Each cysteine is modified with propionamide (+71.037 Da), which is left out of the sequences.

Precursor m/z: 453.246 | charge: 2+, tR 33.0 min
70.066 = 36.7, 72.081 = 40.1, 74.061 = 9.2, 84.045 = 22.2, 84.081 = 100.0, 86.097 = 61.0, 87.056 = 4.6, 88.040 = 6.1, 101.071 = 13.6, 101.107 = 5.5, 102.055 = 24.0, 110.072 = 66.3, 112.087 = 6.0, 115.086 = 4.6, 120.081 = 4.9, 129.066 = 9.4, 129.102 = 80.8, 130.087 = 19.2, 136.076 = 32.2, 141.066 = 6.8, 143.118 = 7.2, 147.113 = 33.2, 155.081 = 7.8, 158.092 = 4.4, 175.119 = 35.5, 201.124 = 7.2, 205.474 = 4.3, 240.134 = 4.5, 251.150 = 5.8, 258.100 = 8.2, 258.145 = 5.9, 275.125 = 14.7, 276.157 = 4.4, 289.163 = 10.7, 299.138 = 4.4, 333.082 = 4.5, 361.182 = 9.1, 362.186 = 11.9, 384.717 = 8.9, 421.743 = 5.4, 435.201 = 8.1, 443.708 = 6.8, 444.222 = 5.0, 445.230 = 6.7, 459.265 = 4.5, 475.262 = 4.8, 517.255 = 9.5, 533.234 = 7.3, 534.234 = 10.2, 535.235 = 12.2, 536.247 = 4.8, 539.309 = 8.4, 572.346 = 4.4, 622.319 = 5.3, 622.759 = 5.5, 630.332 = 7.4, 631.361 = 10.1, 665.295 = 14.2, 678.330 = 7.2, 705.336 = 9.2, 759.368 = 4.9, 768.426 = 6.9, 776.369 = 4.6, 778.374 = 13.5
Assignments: {"immonium E-H2O": 84.045, "immonium K-NH3": 84.081, "immonium L/I": 86.097, "immonium K": 101.107, "immonium E": 102.055, "immonium H": 110.072, "y1-H2O": 129.102, "y1-NH3": 130.087, "y1": 147.113, "y2-H2O": 258.145, "b2": 275.125, "y2": 276.157, "y6²⁺": 384.717, "b4": 517.255, "b5": 630.332, "y5": 631.361, "b6": 759.368, "y6": 768.426}
Rank 1: HHLELEK
P(correct): 95%
Other possibilities: -
Monoisotopic mass: 904.4767 Da; Share of listed intensity explained: 52%; Observed mass: 904.477 Da; Residues the ladder does not order: L3-E4

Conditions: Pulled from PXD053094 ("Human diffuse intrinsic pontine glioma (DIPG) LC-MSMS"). Species: Homo sapiens. Experimental condition: material: anti-Flag immunoprecipitate from whole-cell lysate; extract: Flag affinity pull-down, SDS-PAGE gel bands. Proteins were cut into peptides with trypsin. The spectra come from Q Exactive HF, and fragmentation was by HCD.